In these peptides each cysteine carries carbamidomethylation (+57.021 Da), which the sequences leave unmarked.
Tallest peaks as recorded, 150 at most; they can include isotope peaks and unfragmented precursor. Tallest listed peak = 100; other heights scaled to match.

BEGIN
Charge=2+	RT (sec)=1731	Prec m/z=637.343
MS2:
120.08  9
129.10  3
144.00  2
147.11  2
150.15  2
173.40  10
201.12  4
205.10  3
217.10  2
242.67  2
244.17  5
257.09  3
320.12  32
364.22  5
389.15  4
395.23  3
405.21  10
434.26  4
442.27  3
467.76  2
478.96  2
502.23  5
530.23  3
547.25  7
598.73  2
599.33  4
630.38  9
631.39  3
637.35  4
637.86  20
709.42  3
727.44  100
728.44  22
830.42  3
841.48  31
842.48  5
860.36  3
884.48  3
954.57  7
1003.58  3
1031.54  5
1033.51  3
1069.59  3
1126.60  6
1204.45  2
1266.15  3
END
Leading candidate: FGDLNPPVTSVK, probability 99%
Mods: none; Monoisotopic mass: 1272.6714 Da; From protein: 3-oxoacyl-[acyl-carrier-protein] synthase 2 (fabF2, A0A0D8FRM2); Location: 311-322; Taxon: Ferrimicrobium acidiphilum; Measured neutral mass: 1272.671 Da
Identified fragments:
mz,ion
120.08,Imm-F
129.10,y1-H2O
147.11,y1
201.12,internal-VT
205.10,b2
320.12,b3
364.22,y7 2+
395.23,internal-PPVT
434.26,y4
547.25,b5
630.38,y6
637.35,parent 2+
709.42,y7-H2O
727.44,y7
728.44,y7 isotope
841.48,y8
842.48,y8 isotope
954.57,y9
1069.59,y10
1126.60,y11

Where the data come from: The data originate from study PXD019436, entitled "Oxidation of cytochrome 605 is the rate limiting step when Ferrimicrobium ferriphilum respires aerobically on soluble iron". Species of origin: Ferrimicrobium acidiphilum DSM 19497. The sample: strain: DSM 19497; material: cells. Enzyme: trypsin. Recorded with HCD fragmentation (instrument: Orbitrap Fusion).